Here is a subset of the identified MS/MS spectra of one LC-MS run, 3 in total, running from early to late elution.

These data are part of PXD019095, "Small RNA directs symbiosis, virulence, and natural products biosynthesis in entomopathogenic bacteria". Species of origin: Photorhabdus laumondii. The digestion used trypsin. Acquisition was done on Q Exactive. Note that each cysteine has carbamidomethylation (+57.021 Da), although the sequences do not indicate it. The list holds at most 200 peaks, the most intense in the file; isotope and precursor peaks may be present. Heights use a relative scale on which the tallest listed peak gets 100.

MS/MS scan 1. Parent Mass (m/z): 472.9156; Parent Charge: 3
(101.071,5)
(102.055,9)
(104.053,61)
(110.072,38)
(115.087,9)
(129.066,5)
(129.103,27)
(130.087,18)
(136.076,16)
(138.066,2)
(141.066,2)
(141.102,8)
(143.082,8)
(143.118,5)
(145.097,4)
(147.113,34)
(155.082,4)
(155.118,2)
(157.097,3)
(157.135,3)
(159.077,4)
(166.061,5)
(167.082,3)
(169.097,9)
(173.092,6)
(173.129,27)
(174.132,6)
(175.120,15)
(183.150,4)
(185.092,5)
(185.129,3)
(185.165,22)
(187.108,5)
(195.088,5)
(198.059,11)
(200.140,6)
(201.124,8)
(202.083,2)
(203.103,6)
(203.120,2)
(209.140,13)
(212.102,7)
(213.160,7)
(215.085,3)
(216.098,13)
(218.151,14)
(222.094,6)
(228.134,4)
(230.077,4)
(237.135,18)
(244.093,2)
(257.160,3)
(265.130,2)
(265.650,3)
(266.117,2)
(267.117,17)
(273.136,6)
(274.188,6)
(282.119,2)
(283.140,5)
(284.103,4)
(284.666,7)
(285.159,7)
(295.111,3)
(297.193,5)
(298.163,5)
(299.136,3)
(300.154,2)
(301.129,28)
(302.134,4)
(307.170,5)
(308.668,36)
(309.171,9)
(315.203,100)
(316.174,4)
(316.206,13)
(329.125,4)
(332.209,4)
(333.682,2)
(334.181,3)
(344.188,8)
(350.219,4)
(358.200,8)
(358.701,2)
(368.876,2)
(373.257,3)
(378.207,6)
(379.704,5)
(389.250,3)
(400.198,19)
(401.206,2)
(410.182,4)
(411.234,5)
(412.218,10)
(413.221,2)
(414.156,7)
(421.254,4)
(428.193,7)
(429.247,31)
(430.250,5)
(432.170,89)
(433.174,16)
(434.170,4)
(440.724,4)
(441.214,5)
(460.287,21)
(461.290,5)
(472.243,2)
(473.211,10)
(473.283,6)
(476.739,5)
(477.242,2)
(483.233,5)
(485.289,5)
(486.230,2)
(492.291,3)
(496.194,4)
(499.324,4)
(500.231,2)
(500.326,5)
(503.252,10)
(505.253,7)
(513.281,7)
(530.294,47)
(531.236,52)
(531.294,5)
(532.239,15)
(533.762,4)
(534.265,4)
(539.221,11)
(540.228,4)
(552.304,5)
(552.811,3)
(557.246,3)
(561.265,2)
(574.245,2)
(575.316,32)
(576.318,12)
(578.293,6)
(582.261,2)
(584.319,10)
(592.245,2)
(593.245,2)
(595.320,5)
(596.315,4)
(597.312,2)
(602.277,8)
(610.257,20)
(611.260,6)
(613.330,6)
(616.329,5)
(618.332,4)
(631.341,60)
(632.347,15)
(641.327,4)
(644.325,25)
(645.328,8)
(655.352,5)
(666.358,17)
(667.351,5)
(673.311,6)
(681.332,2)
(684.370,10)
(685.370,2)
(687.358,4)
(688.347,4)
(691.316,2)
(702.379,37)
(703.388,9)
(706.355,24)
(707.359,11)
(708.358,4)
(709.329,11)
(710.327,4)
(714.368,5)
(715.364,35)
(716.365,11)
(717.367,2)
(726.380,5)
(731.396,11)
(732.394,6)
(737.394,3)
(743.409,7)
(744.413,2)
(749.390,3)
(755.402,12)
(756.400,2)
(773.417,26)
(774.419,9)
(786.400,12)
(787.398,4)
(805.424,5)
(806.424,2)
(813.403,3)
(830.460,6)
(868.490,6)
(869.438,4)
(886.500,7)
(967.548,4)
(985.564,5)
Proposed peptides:
#1 MYHVIAATTNPAK (0.99)
Organism: Photorhabdus laumondii
Neutral mass: 1415.725 Da
Peak identities:
* 147.113 = y1 +K
* 218.151 = y2 +A
* 315.203 = y3 +P
* 429.247 = y4 +N
* 530.294 = y5 +T
* 265.650 = y5^2
* 631.341 = y6 +T
* 316.174 = y6^2
* 702.379 = y7 +A
* 773.417 = y8 +A
* 886.500 = y9 +I
* 985.564 = y10 +V
* 295.111 = b2 +MY
* 432.170 = b3 +H
* 531.236 = b4 +V
* 644.325 = b5 +I
* 715.364 = b6 +A
* 786.400 = b7 +A
* 129.103 = y1-18
* 130.087 = y1-17
* 200.140 = y2-18
* 201.124 = y2-17
* 297.193 = y3-18
* 411.234 = y4-18
* 412.218 = y4-17
* 613.330 = y6-18
* 307.170 = y6-18^2
* 684.370 = y7-18
* 755.402 = y8-18
* 378.207 = y8-18^2
* 868.490 = y9-18
* 414.156 = b3-18
* 869.438 = b8-18
* 267.117 = a2
* 503.252 = a4
* 616.329 = a5
* 687.358 = a6
* 115.087 = AA-28 internal
* 141.102 = PA-28 internal
* 143.082 = AA internal
* 145.097 = AT-28 internal
* 155.082 = AT-18 internal
* 157.135 = IA-28 internal
* 169.097 = PA internal
* 173.092 = AT internal
* 185.092 = TT-18 internal
* 185.129 = IA internal
* 185.165 = VI-28 internal
* 203.103 = TT internal
* 209.140 = HV-28 internal
* 212.102 = NP internal
* 213.160 = VI internal
* 216.098 = TN internal
* 237.135 = HV internal
* 273.136 = YH-28 internal
* 283.140 = NPA internal
* 301.129 = YH internal
* 350.219 = HVI internal
* 400.198 = YHV internal
* 421.254 = HVIA internal
* 513.281 = YHVI internal
* 104.053 = imm. M
* 110.072 = imm. H
* 136.076 = imm. Y
* 302.134 = YH internal isotope
* 316.206 = y3 isotope
* 401.206 = YHV internal isotope
* 413.221 = y4-17 isotope
* 430.250 = y4 isotope
* 433.174 = b3 isotope
* 434.170 = b3 2nd isotope
* 531.294 = y5 isotope
* 532.239 = b4 isotope
* 632.347 = y6 isotope
* 645.328 = b5 isotope
* 685.370 = y7-18 isotope
* 703.388 = y7 isotope
* 716.365 = b6 isotope
* 717.367 = b6 2nd isotope
* 756.400 = y8-18 isotope
* 774.419 = y8 isotope
* 787.398 = b7 isotope

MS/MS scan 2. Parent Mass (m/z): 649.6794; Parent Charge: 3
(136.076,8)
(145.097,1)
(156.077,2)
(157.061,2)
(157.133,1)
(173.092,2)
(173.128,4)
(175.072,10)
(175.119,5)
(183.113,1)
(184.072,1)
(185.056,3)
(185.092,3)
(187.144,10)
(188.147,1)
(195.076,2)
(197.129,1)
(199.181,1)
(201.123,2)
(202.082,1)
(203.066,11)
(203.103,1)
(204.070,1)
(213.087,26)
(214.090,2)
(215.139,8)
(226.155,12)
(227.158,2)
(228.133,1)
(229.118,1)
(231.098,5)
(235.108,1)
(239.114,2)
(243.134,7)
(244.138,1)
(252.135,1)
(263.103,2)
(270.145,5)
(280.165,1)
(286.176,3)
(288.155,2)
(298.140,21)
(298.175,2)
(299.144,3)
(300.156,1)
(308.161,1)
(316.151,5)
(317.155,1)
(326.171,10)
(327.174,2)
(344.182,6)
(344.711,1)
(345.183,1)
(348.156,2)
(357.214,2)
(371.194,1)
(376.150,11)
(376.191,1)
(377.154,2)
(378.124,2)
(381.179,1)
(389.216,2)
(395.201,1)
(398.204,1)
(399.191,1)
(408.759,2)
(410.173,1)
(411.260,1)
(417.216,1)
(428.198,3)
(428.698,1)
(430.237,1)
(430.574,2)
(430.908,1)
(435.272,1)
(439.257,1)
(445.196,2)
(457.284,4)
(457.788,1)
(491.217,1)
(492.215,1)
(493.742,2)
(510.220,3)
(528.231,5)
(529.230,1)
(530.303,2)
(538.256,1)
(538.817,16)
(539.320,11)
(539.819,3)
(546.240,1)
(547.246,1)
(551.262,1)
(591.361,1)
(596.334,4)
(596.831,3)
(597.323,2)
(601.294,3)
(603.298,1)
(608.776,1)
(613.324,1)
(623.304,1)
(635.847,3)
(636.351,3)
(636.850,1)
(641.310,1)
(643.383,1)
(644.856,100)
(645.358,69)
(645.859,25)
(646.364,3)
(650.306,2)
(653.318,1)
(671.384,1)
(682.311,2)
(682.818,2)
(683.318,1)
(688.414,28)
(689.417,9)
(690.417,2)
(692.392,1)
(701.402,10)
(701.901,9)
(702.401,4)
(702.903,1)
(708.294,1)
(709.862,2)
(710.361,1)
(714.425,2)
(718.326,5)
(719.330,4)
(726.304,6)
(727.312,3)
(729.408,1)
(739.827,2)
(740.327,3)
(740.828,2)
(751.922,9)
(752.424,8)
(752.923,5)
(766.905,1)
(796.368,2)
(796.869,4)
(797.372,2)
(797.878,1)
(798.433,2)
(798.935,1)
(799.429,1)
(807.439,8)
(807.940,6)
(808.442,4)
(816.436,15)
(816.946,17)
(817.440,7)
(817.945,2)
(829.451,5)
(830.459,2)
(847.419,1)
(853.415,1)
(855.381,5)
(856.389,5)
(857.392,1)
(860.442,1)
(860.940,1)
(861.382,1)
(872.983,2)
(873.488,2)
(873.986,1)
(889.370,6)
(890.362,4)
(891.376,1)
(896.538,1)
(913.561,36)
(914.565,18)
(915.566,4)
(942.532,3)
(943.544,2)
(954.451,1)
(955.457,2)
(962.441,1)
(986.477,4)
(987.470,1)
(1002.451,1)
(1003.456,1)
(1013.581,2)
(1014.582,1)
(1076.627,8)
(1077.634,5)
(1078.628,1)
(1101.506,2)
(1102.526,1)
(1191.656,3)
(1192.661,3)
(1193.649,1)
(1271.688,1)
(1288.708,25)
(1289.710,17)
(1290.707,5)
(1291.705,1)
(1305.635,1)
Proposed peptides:
#1 DSIETIPDYPKPGVLFR (0.99)
Organism: Photorhabdus laumondii
Neutral mass: 1946.016 Da
Peak identities:
* 175.119 = y1 +R
* 435.272 = y3 +LF
* 591.361 = y5 +GV
* 688.414 = y6 +P
* 344.711 = y6^2
* 408.759 = y7^2 +K
* 913.561 = y8 +P
* 457.284 = y8^2
* 1076.627 = y9 +Y
* 538.817 = y9^2
* 1191.656 = y10 +D
* 596.334 = y10^2
* 1288.708 = y11 +P
* 644.856 = y11^2
* 701.402 = y12^2 +I
* 751.922 = y13^2 +T
* 872.983 = y15^2 +IE
* 203.066 = b2 +DS
* 316.151 = b3 +I
* 445.196 = b4 +E
* 546.240 = b5 +T
* 671.384 = y6-17
* 896.538 = y8-17
* 530.303 = y9-17^2
* 1271.688 = y11-17
* 635.847 = y11-18^2
* 692.392 = y12-18^2
* 807.439 = y14-18^2
* 185.056 = b2-18
* 298.140 = b3-18
* 528.231 = b5-18
* 641.310 = b6-18
* 175.072 = a2
* 288.155 = a3
* 173.128 = SI-28 internal
* 183.113 = SI-18 internal
* 185.092 = PD-28 internal
* 187.144 = TI-28 internal
* 197.129 = TI-18 internal
* 201.123 = SI internal
* 203.103 = ET-28 internal
* 213.087 = PD internal
* 215.139 = TI internal
* 226.155 = PK internal
* 231.098 = ET internal
* 243.134 = IE internal
* 326.171 = IPD internal
* 344.182 = IET internal
* 376.150 = PDY internal
* 389.216 = YPK internal
* 601.294 = PDYPK internal
* 136.076 = imm. Y
* 188.147 = TI-28 internal isotope
* 204.070 = b2 isotope
* 214.090 = PD internal isotope
* 227.158 = PK internal isotope
* 244.138 = IE internal isotope
* 299.144 = b3-18 isotope
* 317.155 = b3 isotope
* 327.174 = IPD internal isotope
* 345.183 = IET internal isotope
* 377.154 = PDY internal isotope
* 457.788 = y8^2 isotope
* 529.230 = b5-18 isotope
* 539.320 = y9^2 isotope
* 539.819 = y9^2 2nd isotope
* 547.246 = b5 isotope
* 596.831 = y10^2 isotope
* 597.323 = y10^2 2nd isotope
* 636.351 = y11-18^2 isotope
* 636.850 = y11-18^2 2nd isotope
* 645.358 = y11^2 isotope
* 645.859 = y11^2 2nd isotope
* 646.364 = y11^2 3rd isotope
* 689.417 = y6 isotope
* 690.417 = y6 2nd isotope
* 701.901 = y12^2 isotope
* 702.401 = y12^2 2nd isotope
* 702.903 = y12^2 3rd isotope
* 752.424 = y13^2 isotope
* 752.923 = y13^2 2nd isotope
* 807.940 = y14-18^2 isotope
* 808.442 = y14-18^2 2nd isotope
* 873.488 = y15^2 isotope
* 873.986 = y15^2 2nd isotope
* 914.565 = y8 isotope
* 915.566 = y8 2nd isotope
* 1077.634 = y9 isotope
* 1078.628 = y9 2nd isotope
* 1192.661 = y10 isotope
* 1193.649 = y10 2nd isotope
* 1289.710 = y11 isotope
* 1290.707 = y11 2nd isotope
* 1291.705 = y11 3rd isotope
Probably co-isolated: TALAIDAIINQR [z=2] - b2 173.092, b3 286.176, b4 357.214, y3 417.216, y5 643.383, y6 714.425, y7 829.451, y8 942.532, y9 1013.581

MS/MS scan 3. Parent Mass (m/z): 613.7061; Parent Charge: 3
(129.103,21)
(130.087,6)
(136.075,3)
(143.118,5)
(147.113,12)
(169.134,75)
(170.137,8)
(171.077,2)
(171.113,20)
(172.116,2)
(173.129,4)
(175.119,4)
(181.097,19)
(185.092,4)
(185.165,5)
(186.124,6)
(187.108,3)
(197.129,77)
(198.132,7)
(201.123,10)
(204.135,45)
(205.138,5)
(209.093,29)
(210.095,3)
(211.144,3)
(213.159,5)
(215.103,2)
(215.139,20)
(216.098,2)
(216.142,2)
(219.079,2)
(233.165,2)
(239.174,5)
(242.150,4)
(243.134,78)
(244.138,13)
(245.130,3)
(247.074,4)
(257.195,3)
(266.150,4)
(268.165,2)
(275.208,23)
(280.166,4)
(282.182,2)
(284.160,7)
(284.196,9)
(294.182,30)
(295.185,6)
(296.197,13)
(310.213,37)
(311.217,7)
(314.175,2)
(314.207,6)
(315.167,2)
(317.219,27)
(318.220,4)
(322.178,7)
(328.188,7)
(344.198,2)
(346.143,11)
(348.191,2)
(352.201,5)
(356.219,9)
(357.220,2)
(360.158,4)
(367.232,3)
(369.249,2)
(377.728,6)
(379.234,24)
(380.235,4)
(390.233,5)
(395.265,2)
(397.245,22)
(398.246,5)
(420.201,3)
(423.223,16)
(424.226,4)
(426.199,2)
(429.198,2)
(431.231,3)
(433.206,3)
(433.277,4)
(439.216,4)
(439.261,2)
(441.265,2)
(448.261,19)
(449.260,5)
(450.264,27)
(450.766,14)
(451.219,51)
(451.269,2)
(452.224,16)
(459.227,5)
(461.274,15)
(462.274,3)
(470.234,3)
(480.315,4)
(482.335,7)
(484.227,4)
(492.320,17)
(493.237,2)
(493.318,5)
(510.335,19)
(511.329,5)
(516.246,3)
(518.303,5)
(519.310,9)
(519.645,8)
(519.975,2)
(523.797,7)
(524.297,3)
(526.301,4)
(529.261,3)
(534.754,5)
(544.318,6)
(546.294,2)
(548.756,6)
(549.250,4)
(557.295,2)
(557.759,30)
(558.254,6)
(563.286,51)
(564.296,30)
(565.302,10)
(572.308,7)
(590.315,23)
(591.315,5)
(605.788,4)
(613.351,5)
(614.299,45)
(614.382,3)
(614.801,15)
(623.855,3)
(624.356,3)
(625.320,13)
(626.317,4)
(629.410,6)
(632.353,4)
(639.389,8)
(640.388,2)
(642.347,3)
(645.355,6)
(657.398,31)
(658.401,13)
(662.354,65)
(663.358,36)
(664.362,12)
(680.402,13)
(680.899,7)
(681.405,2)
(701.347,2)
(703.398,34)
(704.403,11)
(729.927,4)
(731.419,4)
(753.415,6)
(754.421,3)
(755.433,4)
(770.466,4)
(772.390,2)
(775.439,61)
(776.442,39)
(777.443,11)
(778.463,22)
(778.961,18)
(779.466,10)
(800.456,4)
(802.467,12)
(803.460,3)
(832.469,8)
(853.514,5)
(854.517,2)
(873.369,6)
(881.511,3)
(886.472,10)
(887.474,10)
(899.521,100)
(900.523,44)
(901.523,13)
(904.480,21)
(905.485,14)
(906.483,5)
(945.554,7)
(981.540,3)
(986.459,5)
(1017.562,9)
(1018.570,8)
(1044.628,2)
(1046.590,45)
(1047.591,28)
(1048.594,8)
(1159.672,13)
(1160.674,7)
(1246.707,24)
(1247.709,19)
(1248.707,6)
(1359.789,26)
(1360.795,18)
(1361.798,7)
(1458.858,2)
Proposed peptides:
#1 LGIPVLSLFPVIEADKK (0.99)
Organism: Photorhabdus laumondii
Neutral mass: 1838.096 Da
Peak identities:
* 147.113 = y1 +K
* 275.208 = y2 +K
* 390.233 = y3 +D
* 461.274 = y4 +A
* 590.315 = y5 +E
* 703.398 = y6 +I
* 352.201 = y6^2
* 802.467 = y7 +V
* 899.521 = y8 +P
* 450.264 = y8^2
* 1046.590 = y9 +F
* 523.797 = y9^2
* 1159.672 = y10 +L
* 1246.707 = y11 +S
* 623.855 = y11^2
* 1359.789 = y12 +L
* 680.402 = y12^2
* 1458.858 = y13 +V
* 729.927 = y13^2
* 778.463 = y14^2 +P
* 519.310 = y14^3
* 171.113 = b2 +LG
* 284.196 = b3 +I
* 480.315 = b5 +PV
* 129.103 = y1-18
* 130.087 = y1-17
* 257.195 = y2-18
* 187.108 = y3-17^2
* 572.308 = y5-18
* 881.511 = y8-18
* 143.118 = a2
* 268.165 = GIP internal
* 296.197 = LSL-18 internal
* 310.213 = IPV internal
* 314.175 = IEA internal
* 314.207 = LSL internal
* 315.167 = ADK internal
* 344.198 = FPV internal
* 348.191 = SLF internal
* 367.232 = GIPV internal
* 397.245 = PVLS internal
* 429.198 = IEAD internal
* 439.261 = PVIE internal
* 510.335 = PVLSL internal
* 625.320 = PVIEAD internal
* 657.398 = PVLSLF internal
* 172.116 = b2 isotope
* 311.217 = IPV internal isotope
* 398.246 = PVLS internal isotope
* 450.766 = y8^2 isotope
* 451.269 = y8^2 2nd isotope
* 462.274 = y4 isotope
* 519.645 = y14^3 isotope
* 519.975 = y14^3 2nd isotope
* 524.297 = y9^2 isotope
* 591.315 = y5 isotope
* 624.356 = y11^2 isotope
* 626.317 = PVIEAD internal isotope
* 658.401 = PVLSLF internal isotope
* 680.899 = y12^2 isotope
* 681.405 = y12^2 2nd isotope
* 704.403 = y6 isotope
* 778.961 = y14^2 isotope
* 779.466 = y14^2 2nd isotope
* 803.460 = y7 isotope
* 900.523 = y8 isotope
* 901.523 = y8 2nd isotope
* 1047.591 = y9 isotope
* 1048.594 = y9 2nd isotope
* 1160.674 = y10 isotope
* 1247.709 = y11 isotope
* 1248.707 = y11 2nd isotope
* 1360.795 = y12 isotope
* 1361.798 = y12 2nd isotope